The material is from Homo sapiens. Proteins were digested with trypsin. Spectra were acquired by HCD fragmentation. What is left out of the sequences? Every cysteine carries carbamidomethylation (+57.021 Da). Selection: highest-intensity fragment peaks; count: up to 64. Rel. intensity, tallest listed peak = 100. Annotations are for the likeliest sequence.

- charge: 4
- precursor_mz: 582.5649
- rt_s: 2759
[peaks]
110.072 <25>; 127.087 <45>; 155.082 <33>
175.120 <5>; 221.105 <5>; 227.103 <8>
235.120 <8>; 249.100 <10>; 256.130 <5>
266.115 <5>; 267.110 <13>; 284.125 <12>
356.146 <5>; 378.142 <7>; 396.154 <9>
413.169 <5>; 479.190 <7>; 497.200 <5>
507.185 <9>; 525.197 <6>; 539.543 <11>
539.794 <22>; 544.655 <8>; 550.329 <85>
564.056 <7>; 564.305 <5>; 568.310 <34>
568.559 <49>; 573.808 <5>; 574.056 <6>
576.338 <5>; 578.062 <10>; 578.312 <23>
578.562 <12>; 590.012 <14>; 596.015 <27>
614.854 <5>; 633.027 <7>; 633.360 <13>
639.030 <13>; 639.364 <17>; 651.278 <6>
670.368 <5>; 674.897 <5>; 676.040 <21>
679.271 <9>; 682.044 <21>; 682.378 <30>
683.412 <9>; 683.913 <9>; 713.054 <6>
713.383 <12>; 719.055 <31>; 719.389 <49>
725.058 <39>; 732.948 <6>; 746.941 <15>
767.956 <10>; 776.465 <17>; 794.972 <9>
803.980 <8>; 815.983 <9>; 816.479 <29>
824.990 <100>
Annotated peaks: 175.120 y1; 683.412 y10++; 732.948 y11++; 776.465 y12++; 824.990 y13++; 550.329 y13+++; 596.015 y14+++; 639.030 y15+++; 682.044 y16+++; 725.058 y17+++; 568.310 y18++++; 155.082 b2; 284.125 b3; 413.169 b4; 679.271 b6; 674.897 y10-NH3++; 767.956 y12-NH3++; 815.983 y13-H2O++; 816.479 y13-NH3++; 266.115 b3-H2O; 127.087 a2; 256.130 a3; 651.278 a6; 578.062 precursor-H2O++++; 578.312 precursor-NH3++++; 227.103 internal PE; 235.120 internal HP; 249.100 internal EH-H2O; 267.110 internal EH; 356.146 internal PEE; 378.142 internal EEH-H2O; 396.154 internal EEH; 525.197 internal EEEH; 110.072 imm H; 568.559 y18++++ 13C; 578.562 precursor-NH3++++ 13C; 639.364 y15+++ 13C; 682.378 y16+++ 13C; 683.913 y10++ 13C
Peptide: GPEEEHPSVTLFRQYLRIR
Probability: 99%
Alternative assignments: none in contention
Modifications: none
Chemical formula: C104H163N31O30
Explained intensity: 73%
Backbone bonds with an ion: 10 of 18
Precursor neutral mass: 2326.230 Da